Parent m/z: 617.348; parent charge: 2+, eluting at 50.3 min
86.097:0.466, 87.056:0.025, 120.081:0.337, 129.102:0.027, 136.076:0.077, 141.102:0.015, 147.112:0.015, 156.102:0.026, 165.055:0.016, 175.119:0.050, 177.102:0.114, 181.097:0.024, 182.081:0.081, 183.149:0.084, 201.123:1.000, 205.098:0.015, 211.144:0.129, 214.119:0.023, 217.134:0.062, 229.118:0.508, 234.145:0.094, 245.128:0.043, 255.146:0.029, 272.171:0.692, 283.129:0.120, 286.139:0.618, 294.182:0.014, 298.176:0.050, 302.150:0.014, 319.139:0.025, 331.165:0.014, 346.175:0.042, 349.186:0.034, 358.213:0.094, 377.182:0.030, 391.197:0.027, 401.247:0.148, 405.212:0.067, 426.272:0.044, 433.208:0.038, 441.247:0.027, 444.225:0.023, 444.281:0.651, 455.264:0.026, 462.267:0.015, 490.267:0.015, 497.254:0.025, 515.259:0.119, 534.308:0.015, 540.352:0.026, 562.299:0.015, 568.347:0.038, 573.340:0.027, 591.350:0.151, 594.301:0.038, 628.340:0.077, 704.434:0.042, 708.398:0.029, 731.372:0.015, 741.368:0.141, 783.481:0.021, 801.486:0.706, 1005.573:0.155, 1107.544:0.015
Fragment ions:
| m/z | ion |
|---|---|
| 147.112 | y1 +K |
| 234.145 | y2 +S |
| 444.281 | y4 +PL |
| 591.350 | y5 +F |
| 704.434 | y6 +L |
| 801.486 | y7 +P |
| 401.247 | y7²⁺ |
| 1005.573 | y9 +GF |
| 229.118 | b2 +DI |
| 286.139 | b3 +G |
| 433.208 | b4 +F |
| 129.102 | y1-H2O |
| 426.272 | y4-H2O |
| 573.340 | y5-H2O |
| 783.481 | y7-H2O |
| 201.123 | a2 |
| 405.212 | a4 |
| 177.102 | int. GF-CO |
| 183.149 | int. PL-CO |
| 205.098 | int. GF |
| 211.144 | int. PL |
| 217.134 | int. FP-CO |
| 245.128 | int. FP |
| 298.176 | int. PLS |
| 302.150 | int. GFP |
| 358.213 | int. FPL |
| 455.264 | int. PLFP |
| 568.347 | int. PLFPL |
| 86.097 | imm. L/I |
| 120.081 | imm. F |
Candidate peptides:
#1 DIGFPLFPLSK (confidence 0.99)
Share of listed intensity explained: 75% | Bond coverage: 8 of 10 | Organism: Homo sapiens | Order taken from the database: D1-I2, P8-L9

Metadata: The sample comes from Homo sapiens. Conditions of this sample: run type: fraction series; strain: Hep3B; material: cells; health: hepatocellular carcinoma; method: Q Exactive, data-dependent LC-MS/MS; fraction: fraction 17. Fragmentation used: HCD.